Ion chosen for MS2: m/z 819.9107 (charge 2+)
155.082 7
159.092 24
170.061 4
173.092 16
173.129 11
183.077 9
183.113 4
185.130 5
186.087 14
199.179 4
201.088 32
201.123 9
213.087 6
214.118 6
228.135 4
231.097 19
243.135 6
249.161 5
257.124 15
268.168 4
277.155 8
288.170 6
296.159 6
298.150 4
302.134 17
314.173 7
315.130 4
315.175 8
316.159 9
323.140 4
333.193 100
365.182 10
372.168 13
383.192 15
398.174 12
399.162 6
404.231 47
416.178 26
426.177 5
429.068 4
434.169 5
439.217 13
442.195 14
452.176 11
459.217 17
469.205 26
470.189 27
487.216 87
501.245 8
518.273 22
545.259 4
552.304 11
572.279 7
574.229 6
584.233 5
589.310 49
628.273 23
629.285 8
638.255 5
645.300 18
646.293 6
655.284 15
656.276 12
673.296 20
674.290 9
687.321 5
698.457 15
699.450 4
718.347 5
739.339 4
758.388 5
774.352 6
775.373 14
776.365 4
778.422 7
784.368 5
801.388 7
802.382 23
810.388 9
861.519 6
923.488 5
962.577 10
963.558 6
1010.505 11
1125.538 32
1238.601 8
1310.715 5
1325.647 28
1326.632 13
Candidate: EAISIDSLEEIYEK, 0.99
Mods: none
Molecular formula: C72H115N15O28
Theoretical neutral mass: 1637.8036 Da
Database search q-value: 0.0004
Stretches of unproven order: E1-A2, Y12-K14
Peak identities:
173.092 a2
183.077 b2-H2O
201.088 b2
296.159 b3-H2O
314.173 b3
383.192 b4-H2O
439.217 y3
552.304 y4
810.388 y6
923.488 y7
1010.505 y8
1125.538 y9
1238.601 y10
1325.647 y11

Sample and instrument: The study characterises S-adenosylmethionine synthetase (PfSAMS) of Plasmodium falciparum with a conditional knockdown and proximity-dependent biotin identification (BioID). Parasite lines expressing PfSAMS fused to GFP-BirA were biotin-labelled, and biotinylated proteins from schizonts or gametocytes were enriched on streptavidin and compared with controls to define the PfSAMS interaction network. Proteolytic enzyme: trypsin. The technique used to fragment the peptides was HCD.